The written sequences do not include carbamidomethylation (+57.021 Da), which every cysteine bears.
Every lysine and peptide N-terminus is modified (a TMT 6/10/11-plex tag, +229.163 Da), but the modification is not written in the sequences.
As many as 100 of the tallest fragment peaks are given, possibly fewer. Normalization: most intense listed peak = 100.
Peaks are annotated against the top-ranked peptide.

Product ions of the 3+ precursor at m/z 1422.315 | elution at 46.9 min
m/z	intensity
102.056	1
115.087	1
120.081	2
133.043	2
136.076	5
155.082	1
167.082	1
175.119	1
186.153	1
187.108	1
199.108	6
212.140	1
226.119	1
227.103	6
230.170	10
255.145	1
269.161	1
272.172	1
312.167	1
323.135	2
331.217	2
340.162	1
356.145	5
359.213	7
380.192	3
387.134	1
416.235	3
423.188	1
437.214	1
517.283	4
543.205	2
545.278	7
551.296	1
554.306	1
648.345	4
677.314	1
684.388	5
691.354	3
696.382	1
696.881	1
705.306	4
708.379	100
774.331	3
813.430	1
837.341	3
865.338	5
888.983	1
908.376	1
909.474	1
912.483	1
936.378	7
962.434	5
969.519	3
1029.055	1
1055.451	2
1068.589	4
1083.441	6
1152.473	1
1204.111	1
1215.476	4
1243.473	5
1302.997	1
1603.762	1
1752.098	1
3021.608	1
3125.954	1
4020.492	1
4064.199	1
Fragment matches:
175.119 → y1
272.172 → y2
554.306 → y5
708.379 → y7
696.382 → y12(2+)
359.213 → b1
416.235 → b2
545.278 → b3
705.306 → b4
865.338 → b5
936.378 → b6
1083.441 → b7
1243.473 → b8
255.145 → y2-NH3
312.167 → y3-NH3
691.354 → y7-NH3
331.217 → a1
517.283 → a3
677.314 → a4
837.341 → a5
908.376 → a6
1055.451 → a7
1215.476 → a8
155.082 → internal-GP
187.108 → internal-VS
199.108 → internal-PE-CO
226.119 → internal-PQ
227.103 → internal-PE
340.162 → internal-GPQG
356.145 → internal-PEE
380.192 → internal-PGPQ
387.134 → internal-CPE
437.214 → internal-PGPQG
543.205 → internal-PNSED
102.056 → imm. E
120.081 → imm. F
133.043 → imm. C(cam)
136.076 → imm. Y
230.170 → whole tag
696.881 → y12(2+) 13C
Peptide call: EGECCAFCPEEYVSPNSEDVGVEGPKGDPGPQGPR
Posterior probability: 0.90
Other candidates: nothing close
Molecular formula: C174[13C]8H276N46[15N]2O64S3
Calculated mass: 4263.9189 Da
Explained intensity: 81%
Cleavages seen: 13 of 34
From protein: Collagen alpha-1(I) chain (Col1a1, P11087)
Position in protein: 79-113
Protein's organism: Mus musculus
Precursor neutral mass: 4263.923 Da

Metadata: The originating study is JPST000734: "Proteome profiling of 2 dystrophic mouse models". The material is from Mus musculus. Sample details: strain: C57BL/6 background; material: tibialis anterior muscle; health: mixed: healthy and Duchenne muscular dystrophy models; multiplexed genotypes: wild type, mdx, mdx52 (3 mice each); fraction: IEF fraction 11. Peptides were generated by digestion with trypsin. Measured on Q Exactive (HCD).